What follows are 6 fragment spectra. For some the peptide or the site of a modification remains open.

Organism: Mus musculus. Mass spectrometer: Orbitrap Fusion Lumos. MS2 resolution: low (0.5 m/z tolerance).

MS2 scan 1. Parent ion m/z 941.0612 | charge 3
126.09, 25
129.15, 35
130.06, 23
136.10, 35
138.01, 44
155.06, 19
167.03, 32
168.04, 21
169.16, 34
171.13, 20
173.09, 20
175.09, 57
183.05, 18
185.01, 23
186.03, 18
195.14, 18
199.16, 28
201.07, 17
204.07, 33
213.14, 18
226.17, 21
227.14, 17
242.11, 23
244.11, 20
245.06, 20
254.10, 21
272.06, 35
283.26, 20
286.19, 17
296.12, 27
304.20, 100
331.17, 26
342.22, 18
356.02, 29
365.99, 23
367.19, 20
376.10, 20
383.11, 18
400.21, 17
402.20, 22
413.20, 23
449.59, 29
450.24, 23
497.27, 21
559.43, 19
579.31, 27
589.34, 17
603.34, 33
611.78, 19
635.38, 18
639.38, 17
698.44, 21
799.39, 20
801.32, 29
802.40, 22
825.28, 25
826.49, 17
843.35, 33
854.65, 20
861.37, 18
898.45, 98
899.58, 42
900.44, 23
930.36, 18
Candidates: unknown
Measured neutral mass: 2820.162 Da

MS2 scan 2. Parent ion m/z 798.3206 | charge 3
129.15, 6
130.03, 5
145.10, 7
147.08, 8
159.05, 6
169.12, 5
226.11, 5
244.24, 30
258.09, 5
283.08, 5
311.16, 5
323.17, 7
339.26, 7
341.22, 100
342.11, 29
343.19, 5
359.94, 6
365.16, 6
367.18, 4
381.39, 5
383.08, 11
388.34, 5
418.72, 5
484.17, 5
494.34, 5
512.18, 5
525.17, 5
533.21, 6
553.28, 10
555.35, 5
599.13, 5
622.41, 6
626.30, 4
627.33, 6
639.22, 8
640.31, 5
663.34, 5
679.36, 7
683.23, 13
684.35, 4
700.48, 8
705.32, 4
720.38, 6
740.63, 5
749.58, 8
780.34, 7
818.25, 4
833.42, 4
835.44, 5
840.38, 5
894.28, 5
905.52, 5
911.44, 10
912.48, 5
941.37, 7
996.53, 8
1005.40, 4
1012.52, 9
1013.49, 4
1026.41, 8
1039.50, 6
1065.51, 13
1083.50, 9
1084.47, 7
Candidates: unknown
Measured neutral mass: 2391.940 Da

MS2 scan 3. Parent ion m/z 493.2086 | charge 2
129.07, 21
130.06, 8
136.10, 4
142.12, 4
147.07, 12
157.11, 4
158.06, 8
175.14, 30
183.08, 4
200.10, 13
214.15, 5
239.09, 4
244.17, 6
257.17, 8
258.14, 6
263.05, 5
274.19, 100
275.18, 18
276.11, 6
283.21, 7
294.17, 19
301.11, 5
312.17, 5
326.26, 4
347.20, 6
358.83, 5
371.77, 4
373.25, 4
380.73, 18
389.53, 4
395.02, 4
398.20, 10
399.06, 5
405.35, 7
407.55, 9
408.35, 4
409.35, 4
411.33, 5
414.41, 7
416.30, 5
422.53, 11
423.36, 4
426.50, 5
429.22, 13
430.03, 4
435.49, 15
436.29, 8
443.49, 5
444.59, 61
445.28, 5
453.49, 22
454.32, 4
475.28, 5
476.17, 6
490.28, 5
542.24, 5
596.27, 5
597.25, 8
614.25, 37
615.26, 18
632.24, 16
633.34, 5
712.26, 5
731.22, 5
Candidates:
- RGSDT(+79.97)DVR [moderate]
- RGS(+79.97)DTDVR [very low]
Positional isomers that this scan does not fully resolve.
Measured neutral mass: 984.403 Da
Peak identities, taking the likeliest candidate:
y1: 175.14
y2: 274.19
b2: 214.15
b3: 301.11
b4: 416.30
b5: 597.25
b6: 712.26
y1-H2O: 157.11
y1-NH3: 158.06
y2-NH3: 257.17
y5-H3PO4(2+): 294.17
y7-H3PO4: 731.22
b3-H2O: 283.21
b4-H2O: 398.20
b6-H3PO4: 614.25
a1: 129.07
precursor-H3PO4(2+): 444.59
b6-H3PO4+i: 615.26

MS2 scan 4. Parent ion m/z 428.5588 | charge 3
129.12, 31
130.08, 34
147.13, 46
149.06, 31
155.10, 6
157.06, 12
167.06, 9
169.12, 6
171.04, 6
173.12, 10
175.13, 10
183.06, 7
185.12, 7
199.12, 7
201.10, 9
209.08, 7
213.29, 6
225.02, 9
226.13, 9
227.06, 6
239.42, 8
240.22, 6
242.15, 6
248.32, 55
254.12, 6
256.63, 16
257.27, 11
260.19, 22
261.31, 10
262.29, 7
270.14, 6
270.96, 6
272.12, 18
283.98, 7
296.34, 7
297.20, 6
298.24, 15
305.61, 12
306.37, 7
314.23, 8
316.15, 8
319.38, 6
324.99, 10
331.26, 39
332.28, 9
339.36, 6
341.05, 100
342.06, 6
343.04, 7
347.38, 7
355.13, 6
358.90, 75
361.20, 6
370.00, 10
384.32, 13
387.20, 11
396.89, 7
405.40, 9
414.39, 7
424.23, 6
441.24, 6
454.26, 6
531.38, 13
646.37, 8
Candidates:
- KKDS(+79.97)VDTVAIK [very high]
Modifications: phosphorylation on S4
Measured neutral mass: 1282.655 Da
Peak identities:
y1: 147.13
y2: 260.19
y3: 331.26
y5: 531.38
y6: 646.37
b2: 257.27
y1-NH3: 130.08
y3-NH3: 314.23
b4-H3PO4: 441.24
y1-H2O or b2(2+): 129.12

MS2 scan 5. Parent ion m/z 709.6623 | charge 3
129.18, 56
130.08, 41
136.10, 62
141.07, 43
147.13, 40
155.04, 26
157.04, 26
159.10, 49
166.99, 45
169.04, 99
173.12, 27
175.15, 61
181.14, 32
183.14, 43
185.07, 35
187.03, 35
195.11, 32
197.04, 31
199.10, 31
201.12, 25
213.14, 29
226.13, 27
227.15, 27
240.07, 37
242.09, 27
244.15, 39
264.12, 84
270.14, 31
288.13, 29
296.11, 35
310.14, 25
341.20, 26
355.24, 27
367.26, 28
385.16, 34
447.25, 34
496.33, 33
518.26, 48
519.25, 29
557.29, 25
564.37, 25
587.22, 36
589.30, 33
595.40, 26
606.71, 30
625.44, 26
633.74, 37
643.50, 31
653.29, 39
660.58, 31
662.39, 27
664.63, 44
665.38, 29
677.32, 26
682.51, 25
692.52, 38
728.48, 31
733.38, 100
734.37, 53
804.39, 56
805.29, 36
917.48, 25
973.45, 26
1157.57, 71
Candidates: unassigned
Measured neutral mass: 2125.965 Da

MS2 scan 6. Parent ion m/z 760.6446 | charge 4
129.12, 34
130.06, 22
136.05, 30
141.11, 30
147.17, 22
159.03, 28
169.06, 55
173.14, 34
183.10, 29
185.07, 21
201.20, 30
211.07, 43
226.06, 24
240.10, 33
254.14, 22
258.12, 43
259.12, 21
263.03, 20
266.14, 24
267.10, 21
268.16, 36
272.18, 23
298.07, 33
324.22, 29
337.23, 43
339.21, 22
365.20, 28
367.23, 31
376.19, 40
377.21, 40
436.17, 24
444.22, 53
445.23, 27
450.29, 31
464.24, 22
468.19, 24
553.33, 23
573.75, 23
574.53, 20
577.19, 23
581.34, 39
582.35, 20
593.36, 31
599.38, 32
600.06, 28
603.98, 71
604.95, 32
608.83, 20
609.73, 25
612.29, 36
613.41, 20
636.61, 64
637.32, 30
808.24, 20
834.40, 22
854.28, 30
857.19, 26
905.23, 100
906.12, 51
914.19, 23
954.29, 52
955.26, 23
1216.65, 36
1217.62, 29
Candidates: unknown
Measured neutral mass: 3038.549 Da